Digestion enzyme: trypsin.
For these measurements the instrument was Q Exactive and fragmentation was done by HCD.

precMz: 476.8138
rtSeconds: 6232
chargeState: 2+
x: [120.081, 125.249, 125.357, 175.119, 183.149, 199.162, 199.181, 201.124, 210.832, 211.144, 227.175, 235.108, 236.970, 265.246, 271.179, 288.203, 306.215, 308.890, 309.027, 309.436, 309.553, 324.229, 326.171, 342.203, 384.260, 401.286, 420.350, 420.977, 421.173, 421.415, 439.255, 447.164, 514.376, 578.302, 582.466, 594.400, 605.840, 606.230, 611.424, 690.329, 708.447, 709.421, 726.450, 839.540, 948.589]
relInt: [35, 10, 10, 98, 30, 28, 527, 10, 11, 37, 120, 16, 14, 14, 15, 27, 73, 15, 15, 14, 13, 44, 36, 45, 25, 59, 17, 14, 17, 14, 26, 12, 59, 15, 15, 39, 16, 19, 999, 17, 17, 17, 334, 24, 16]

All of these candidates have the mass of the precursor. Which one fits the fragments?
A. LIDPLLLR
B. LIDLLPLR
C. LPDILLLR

Best fit: A
In terms of matched b and y ions, the counts are 11 for A, 8 for B and 8 for C.

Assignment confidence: 0.99
Ion assignments:
y1 175.12
y2 288.20
y3 401.29
y4 514.38
y5 611.42
y5²⁺ 306.22
y6 726.45
y7 839.54
b2 227.18
b3 342.20
b4 439.26
y2-NH3 271.18
y3-NH3 384.26
y5-NH3 594.40
y6-H2O 708.45
y6-NH3 709.42
a2 199.18
PL-CO internal 183.15
PL internal 211.14
PLL internal 324.23
IDP internal 326.17